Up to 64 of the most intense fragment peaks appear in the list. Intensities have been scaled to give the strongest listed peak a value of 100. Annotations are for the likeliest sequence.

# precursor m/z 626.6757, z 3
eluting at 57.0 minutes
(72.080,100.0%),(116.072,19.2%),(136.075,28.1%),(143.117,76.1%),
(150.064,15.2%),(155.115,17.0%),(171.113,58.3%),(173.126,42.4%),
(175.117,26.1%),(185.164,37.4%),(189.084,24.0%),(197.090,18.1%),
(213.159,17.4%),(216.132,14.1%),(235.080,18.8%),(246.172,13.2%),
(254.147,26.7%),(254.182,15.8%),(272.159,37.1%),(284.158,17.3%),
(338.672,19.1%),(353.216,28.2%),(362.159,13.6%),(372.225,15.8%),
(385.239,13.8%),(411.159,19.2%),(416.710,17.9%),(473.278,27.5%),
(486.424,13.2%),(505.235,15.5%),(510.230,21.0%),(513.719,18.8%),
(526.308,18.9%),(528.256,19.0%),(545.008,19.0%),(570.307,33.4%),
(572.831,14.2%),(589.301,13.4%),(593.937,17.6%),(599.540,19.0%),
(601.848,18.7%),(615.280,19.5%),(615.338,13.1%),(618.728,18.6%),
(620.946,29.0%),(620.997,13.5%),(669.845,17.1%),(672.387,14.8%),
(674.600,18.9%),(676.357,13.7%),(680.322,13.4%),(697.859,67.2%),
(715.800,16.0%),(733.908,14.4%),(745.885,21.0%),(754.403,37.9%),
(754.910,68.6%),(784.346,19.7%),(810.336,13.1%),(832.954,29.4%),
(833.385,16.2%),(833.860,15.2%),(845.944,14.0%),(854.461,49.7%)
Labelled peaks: 175.117 [y1 +R], 473.278 [y4 +GQL], 672.387 [y6 +QA], 697.859 [y12²⁺], 754.403 [y13²⁺ +L], 854.461 [y15²⁺ +TV], 171.113 [b2 +AV], 272.159 [b3 +T], 745.885 [y13-NH3²⁺], 845.944 [y15-NH3²⁺], 254.147 [b3-H2O], 353.216 [b4-H2O], 143.117 [a2], 620.997 [p-NH3³⁺], 72.080 [immonium V], 754.910 [y13²⁺+i]
Proposed peptide: AVTVLGEDHK(+43.01)LQAGQLR (confidence 35%)
Precursor neutral mass: 1877.005 Da

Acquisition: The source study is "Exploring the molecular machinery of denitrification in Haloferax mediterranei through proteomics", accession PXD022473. Biological source: Haloferax mediterranei ATCC 33500. The study characterises the membrane proteome of the haloarchaeon Haloferax mediterranei grown anaerobically with nitrate (denitrifying conditions). Membranes were solubilised with Triton X-100 into micelles, which were enriched for denitrification enzymes by two anion-exchange chromatography steps, and the crude extract and eluates were analysed by LC-MS/MS. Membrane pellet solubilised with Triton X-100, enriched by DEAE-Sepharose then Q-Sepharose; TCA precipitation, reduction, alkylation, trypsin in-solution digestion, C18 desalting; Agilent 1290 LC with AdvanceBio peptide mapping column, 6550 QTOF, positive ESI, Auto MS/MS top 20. The digestion used trypsin. Frag. method: CID.